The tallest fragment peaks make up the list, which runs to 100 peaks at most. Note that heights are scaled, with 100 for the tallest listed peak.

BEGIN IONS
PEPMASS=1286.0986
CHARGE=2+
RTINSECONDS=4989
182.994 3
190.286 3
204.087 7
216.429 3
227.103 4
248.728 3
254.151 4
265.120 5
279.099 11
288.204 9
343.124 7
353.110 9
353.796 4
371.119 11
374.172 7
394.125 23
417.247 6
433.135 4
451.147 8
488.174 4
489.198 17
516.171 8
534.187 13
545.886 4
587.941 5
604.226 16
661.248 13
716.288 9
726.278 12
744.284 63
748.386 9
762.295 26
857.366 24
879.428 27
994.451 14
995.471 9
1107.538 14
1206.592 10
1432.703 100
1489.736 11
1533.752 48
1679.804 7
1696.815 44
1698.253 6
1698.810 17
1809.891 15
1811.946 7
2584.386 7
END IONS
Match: [Gln->pyro-Glu]-QVYDDGTLYTPEVLDMTTEELR (high)
Mass error: +3.6 ppm; Bonds covered: 14 of 21; Neutral mass: 2570.183 Da
Identified fragments: 1432.703: y12+, 744.284: b7-H2O+, 1533.752: y13+, 1696.815: y14+, 879.428: y7+, 762.295: b7+, 857.366: b8-H2O+, 394.125: YDD internal, 489.198: b4+, 604.226: b5+, 1809.891: y15+, 1107.538: y9+, 994.451: y8+, 661.248: b6+, 279.099: YD internal, 288.204: y2+, 748.386: y6+, 451.147: YDDG internal, 374.172: b3+, 417.247: y3+, 265.120: YT internal, 227.103: PE internal

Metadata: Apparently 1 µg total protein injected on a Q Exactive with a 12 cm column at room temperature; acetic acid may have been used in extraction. Digested with trypsin. The data were collected using HCD fragmentation.